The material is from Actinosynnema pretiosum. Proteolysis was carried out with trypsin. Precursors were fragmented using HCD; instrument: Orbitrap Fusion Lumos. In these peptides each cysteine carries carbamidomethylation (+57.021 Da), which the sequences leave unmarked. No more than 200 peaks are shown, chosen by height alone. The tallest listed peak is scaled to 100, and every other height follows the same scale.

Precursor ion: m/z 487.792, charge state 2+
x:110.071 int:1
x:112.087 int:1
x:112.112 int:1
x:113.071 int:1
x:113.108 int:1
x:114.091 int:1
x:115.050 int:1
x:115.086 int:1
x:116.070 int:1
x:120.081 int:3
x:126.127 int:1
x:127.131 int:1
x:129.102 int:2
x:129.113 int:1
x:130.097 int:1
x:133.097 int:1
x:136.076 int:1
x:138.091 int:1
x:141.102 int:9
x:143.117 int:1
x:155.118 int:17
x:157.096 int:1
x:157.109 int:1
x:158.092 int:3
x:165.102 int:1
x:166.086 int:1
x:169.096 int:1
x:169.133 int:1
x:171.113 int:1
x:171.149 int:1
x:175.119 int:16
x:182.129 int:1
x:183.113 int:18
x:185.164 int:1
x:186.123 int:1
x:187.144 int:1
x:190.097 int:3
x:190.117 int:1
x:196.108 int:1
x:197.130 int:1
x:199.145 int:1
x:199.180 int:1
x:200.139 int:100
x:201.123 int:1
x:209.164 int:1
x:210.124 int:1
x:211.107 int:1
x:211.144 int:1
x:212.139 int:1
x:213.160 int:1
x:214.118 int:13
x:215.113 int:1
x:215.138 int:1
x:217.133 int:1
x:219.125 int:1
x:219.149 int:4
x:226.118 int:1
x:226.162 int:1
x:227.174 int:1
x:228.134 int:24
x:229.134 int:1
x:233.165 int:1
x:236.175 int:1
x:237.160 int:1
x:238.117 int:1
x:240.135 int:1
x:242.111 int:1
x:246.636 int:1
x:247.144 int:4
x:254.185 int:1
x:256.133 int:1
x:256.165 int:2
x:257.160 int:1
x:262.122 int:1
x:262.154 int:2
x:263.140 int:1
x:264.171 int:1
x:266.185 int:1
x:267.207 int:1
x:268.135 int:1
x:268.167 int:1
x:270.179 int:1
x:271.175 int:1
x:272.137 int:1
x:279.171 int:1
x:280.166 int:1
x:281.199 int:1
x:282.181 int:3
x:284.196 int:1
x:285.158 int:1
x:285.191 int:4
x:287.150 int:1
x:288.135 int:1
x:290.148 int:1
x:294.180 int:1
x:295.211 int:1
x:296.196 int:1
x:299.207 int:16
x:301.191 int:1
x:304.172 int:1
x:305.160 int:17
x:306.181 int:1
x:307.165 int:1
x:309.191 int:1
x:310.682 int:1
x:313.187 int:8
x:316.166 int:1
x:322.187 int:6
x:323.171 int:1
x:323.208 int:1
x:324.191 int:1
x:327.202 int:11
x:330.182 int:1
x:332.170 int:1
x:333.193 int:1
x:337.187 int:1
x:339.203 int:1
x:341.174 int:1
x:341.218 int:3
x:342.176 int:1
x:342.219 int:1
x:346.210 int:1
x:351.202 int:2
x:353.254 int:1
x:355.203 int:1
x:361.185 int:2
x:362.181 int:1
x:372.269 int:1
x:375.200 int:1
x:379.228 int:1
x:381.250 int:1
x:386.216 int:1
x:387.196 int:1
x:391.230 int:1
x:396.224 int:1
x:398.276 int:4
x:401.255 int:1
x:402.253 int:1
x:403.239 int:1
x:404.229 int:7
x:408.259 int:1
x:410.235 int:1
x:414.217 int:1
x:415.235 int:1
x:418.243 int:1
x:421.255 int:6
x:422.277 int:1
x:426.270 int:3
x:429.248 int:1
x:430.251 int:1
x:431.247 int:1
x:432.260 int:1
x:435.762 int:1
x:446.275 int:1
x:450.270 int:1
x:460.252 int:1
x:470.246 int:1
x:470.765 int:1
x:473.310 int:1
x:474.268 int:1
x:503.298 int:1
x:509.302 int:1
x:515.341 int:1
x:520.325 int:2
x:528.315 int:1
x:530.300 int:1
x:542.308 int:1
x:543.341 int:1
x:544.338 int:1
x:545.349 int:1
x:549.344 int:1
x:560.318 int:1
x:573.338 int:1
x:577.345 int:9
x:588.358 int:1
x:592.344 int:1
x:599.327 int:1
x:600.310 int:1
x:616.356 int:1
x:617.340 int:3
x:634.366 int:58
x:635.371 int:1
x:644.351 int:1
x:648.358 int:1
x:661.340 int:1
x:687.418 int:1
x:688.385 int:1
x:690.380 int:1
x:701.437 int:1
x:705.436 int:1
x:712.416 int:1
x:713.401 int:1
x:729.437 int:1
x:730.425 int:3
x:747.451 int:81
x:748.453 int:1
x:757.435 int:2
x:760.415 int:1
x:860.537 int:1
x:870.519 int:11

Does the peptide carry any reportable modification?
No, none to report.

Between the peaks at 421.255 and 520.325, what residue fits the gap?
The residue matching the gap of 99.070 is valine (V), residue mass 99.068.

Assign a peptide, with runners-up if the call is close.
  NILGGVVFR 99%

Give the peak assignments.
175.12,y1
322.19,y2
421.26,y3
520.33,y4
577.35,y5
634.37,y6
747.45,y7
860.54,y8
228.13,b2
341.22,b3
157.11,y1-18
158.09,y1-17
305.16,y2-17
404.23,y3-17
503.30,y4-17
560.32,y5-17
617.34,y6-17
730.43,y7-17
210.12,b2-18
211.11,b2-17
323.21,b3-18
324.19,b3-17
200.14,a2
115.05,int(GG)
129.10,int(GV-28)
143.12,int(LG-28)
157.10,int(GV)
171.11,int(LG)
171.15,int(VV-28)
199.15,int(VV)
199.18,int(IL-28)
214.12,int(GGV)
219.15,int(VF-28)
227.17,int(IL)
247.14,int(VF)
256.17,int(GVV)
284.20,int(ILG)
313.19,int(GGVV)
327.20,int(LGGV)
346.21,int(VVF)
112.09,imm. R-17
120.08,imm. F
129.11,imm. R
342.22,b3 isotope
635.37,y6 isotope
748.45,y7 isotope